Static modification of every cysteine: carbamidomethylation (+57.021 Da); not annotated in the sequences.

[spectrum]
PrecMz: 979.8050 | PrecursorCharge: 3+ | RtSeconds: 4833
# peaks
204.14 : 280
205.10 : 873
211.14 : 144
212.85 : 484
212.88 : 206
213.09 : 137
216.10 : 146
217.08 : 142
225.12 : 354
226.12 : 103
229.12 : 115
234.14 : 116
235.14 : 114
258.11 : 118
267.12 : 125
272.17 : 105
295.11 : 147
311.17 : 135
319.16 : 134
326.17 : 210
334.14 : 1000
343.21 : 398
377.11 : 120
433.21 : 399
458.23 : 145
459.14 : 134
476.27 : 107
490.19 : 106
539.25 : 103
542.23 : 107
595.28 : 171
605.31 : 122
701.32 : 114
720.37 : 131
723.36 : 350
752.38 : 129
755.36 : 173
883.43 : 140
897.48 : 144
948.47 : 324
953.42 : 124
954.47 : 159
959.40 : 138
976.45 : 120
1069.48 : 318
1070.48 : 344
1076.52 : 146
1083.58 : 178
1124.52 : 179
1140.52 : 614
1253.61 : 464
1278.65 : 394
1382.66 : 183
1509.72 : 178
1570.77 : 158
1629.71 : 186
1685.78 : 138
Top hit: GFEVVYMTDPIDEYSVQQLKEFDGK (90%)
Chemical formula: C133H197N29O44S | Calculated monoisotopic mass: 2936.3790 Da | Explained intensity: 35% | Source protein: Histidine kinase/HSP90-like ATPase domain-containing protein (DPMN_094843, A0A9D4L5F0) | Residues: 505-529 | Species: Dreissena polymorpha | Neutral mass: 2936.393 Da | Stretches of unproven order: G1-F2, V5-D9, P10-I11, E13-Y14, S15-L19, E21-F22, G24-K25
Explained peaks: 204.14 y2+ | 205.10 b2+ | 319.16 y3+ | 326.17 internal-DPI | 334.14 b3+ | 433.21 b4+ | 595.28 y5+ | 723.36 y6+ | 948.47 y16++ | 1278.65 y11+ | 1570.77 y13+ | 1685.78 y14+

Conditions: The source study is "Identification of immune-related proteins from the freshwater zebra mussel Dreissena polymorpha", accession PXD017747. Species sampled: Dreissena polymorpha. Enzyme used for proteolysis: trypsin. What were the spectra measured on? Q Exactive HF.